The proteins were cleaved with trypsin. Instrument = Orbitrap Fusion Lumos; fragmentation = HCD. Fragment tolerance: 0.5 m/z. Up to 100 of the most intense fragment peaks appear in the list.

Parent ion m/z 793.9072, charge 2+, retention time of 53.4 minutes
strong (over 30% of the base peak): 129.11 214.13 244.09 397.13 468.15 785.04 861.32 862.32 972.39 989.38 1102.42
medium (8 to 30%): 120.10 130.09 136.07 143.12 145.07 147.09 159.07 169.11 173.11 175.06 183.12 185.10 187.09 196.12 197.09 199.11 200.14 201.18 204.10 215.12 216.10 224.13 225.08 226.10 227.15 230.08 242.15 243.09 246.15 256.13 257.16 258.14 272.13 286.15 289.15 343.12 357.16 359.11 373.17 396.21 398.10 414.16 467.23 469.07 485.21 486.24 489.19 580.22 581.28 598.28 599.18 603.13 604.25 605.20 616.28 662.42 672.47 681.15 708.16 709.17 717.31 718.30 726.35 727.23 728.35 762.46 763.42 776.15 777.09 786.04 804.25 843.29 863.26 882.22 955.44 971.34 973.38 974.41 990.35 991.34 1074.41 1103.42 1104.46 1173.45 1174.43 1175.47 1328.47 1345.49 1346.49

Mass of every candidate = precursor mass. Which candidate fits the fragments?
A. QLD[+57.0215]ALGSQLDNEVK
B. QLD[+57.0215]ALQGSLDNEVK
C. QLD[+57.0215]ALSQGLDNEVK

B, QLD[+57.0215]ALQGSLDNEVK.

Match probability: 90%
Ions assigned: 129.11: y1-H2O; 147.09: y1; 214.13: a2; 224.13: b2-H2O; 242.15: b2; 246.15: y2; 357.16: y3-H2O; 396.21: b3-H2O; 397.13: b3-NH3; 398.10: b3-NH3 M+1; 414.16: b3; 467.23: b4-H2O; 468.15: b4-NH3; 469.07: b4-NH3 M+1; 485.21: b4; 489.19: y4; 580.22: b5-H2O; 581.28: b5-NH3; 598.28: b5; 604.25: y5; 605.20: y5 M+1; 708.16: b6-H2O; 717.31: y6; 726.35: b6; 785.04: precursor-H2O++; 804.25: y7; 861.32: y8; 862.32: y8 M+1; 972.39: y9-NH3; 973.38: y9-NH3 M+1; 989.38: y9; 990.35: y9 M+1; 1102.42: y10; 1103.42: y10 M+1; 1173.45: y11; 1174.43: y11 M+1; 1345.49: y12; 1346.49: y12 M+1